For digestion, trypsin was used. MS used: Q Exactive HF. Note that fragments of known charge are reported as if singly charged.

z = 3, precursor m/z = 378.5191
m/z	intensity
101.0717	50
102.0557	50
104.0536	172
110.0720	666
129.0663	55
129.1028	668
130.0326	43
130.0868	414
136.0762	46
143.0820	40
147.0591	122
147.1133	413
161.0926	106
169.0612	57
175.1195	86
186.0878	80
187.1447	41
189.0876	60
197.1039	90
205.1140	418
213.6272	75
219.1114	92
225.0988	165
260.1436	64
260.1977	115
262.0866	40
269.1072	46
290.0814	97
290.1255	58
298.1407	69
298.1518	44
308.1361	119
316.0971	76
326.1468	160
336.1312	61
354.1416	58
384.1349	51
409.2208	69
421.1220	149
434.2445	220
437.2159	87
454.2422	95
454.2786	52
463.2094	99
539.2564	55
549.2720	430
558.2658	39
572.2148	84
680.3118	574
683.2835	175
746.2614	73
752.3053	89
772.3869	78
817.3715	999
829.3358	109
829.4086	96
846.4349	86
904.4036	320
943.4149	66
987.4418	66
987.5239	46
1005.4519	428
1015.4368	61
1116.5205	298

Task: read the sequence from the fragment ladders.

The precursor sits at m/z 378.5191 with charge 3+, so the neutral mass is 1132.535 Da.

y series, read from the C-terminus, starting from water plus a proton (19.018):
y1 147.1133: +128.0955 = K
y2 260.1977: +113.0844 = L/I
y? 434.2445: +174.0468 = perhaps S + S
y? 549.2720: +115.0275 = D
y? 680.3118: +131.0398 = M
y? 817.3715: +137.0597 = H
y? 904.4036: +87.0321 = S
y? 1005.4519: +101.0483 = T
From: last y ion; to: whole peptide (MH+); difference: 128.09 = K

b series, read from the N-terminus, starting from a proton (1.007):
b? 454.2422: +453.2349 = a gap, not read here
b? 987.4418: +533.1996 = a gap, not read here
Last b -> MH+ - H2O (whole peptide): 128.09 = K

These steps get as far as KTSHMD[174.0468 Da]LK, leaving the gaps open. I and L are not distinguished.

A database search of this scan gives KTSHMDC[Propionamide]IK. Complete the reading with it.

C[Propionamide] weighs 174.046, for the gap of 174.0468.
Its calculated mass is 1132.537 Da, and the precursor gives 1132.535.

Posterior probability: 0.90
Annotation:
m/z 104.05: imm. M
m/z 110.07: imm. H
m/z 129.10: y1-H2O
m/z 130.09: y1-NH3
m/z 147.11: y1
m/z 161.09: TS-CO internal
m/z 189.09: TS internal
m/z 197.10: SH-CO internal
m/z 219.11: b4-NH3²⁺
m/z 225.10: SH internal
m/z 260.20: y2
m/z 262.09: DC[Propionamide]-CO internal
m/z 269.11: HM internal
m/z 290.08: DC[Propionamide] internal
m/z 308.14: TSH-H2O internal
m/z 326.15: TSH internal
m/z 384.13: HMD internal
m/z 421.12: MDC[Propionamide] internal
m/z 434.24: y3
m/z 437.22: b4-NH3
m/z 454.24: b4
m/z 549.27: y4
m/z 680.31: y5
m/z 683.28: b6-NH3
m/z 817.37: y6
m/z 904.40: y7
m/z 987.44: b8
m/z 1005.45: y8